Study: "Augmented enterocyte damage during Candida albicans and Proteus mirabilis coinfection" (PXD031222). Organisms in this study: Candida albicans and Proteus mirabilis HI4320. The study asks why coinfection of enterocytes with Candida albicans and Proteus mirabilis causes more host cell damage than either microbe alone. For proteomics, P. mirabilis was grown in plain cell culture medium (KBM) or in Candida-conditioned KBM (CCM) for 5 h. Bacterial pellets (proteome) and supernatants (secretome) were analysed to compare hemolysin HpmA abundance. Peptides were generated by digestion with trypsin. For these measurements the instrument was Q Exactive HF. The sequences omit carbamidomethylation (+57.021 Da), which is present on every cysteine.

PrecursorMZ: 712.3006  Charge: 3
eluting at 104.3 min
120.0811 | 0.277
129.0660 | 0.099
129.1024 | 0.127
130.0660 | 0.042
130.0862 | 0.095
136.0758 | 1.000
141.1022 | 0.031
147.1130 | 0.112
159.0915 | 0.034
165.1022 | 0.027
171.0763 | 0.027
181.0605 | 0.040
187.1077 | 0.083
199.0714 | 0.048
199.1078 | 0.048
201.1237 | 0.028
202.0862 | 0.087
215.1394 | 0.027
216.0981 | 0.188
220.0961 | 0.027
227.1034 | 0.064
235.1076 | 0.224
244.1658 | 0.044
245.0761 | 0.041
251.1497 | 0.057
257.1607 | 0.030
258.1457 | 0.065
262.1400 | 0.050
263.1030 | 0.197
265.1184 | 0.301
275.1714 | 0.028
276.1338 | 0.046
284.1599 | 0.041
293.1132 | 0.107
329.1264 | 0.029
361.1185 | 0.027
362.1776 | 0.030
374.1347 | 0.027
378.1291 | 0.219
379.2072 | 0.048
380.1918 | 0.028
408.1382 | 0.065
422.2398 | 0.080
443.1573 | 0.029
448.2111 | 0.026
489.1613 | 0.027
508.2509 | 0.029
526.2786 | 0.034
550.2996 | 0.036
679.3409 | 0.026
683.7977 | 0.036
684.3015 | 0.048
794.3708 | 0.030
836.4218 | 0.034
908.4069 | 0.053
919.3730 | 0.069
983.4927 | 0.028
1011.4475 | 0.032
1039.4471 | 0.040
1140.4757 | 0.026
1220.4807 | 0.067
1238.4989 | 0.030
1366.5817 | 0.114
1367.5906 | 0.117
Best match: YEDFDVPEEYREDWDK, near certain
Molecular formula: C96H127N21O35; Explained intensity: 68%; Bond coverage: 8 of 15; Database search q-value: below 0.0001; Species: Proteus mirabilis
Fragment annotation:
120.08,immonium F
129.10,y1-H2O
130.09,y1-NH3
136.08,immonium Y
147.11,y1
159.09,immonium W
199.11,int(PE-CO)
216.10,y3-NH3++
227.10,int(PE)
235.11,int(DF-CO)
245.08,int(ED)
262.14,y2
263.10,int(DF)
265.12,a2
293.11,b2
378.13,int(DFD)
408.14,b3
448.21,y3
683.80,y10++
684.30,y10++ isotope
1011.45,y7
1140.48,y8
1366.58,y10
1367.59,y10 isotope
Apparently also in the isolation window: TNIELHQFIMNDEQFQK [z=3] - y2 275.17, y3 422.24, y4 550.30, y5 679.34, b7 836.42, y7 908.41, b8 983.49, y8 1039.45